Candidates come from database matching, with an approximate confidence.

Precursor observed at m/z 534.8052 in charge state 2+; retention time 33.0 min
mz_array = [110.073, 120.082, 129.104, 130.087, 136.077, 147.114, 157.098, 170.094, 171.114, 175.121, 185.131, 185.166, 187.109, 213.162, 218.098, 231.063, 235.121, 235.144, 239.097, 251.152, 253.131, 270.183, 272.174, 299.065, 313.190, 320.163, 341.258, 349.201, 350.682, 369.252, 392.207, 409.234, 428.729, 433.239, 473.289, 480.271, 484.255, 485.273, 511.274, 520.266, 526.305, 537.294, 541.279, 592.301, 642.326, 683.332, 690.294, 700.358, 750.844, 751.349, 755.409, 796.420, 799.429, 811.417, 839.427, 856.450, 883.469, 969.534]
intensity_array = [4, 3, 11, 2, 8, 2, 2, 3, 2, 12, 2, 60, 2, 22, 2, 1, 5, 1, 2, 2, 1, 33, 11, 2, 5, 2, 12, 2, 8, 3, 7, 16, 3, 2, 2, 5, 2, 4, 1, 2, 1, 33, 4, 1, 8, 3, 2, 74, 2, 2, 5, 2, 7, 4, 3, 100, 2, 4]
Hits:
* VIGVYGAPHR (99%)
Modifications: none; Molecular formula: C49H77N15O12; Theoretical neutral mass: 1067.5876 Da; Mass error: +7.7 ppm; Bond coverage: 8 of 9; From protein: Doublecortin domain-containing protein 2B (DCDC2B, A2VCK2); Protein's organism: Homo sapiens; Precursor neutral mass: 1067.596 Da
Fragment assignments: 110.073 -> Imm-H, 129.104 -> internal-GV-CO, 136.077 -> Imm-Y, 157.098 -> internal-GV, 171.114 -> internal-IG, 175.121 -> y1+, 185.166 -> a2+, 213.162 -> b2+, 235.121 -> internal-PH, 270.183 -> b3+, 320.163 -> internal-GVY, 341.258 -> a4+, 350.682 -> y6++, 369.252 -> b4+, 392.207 -> y3-NH3+, 409.234 -> y3+, 428.729 -> y8++, 480.271 -> y4+, 485.273 -> y9++, 520.266 -> y5-NH3+, 537.294 -> y5+, 683.332 -> y6-NH3+, 700.358 -> y6+, 799.429 -> y7+, 839.427 -> y8-NH3+, 856.450 -> y8+, 969.534 -> y9+

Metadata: Organism(s): Homo sapiens. Fragmentation mode: HCD.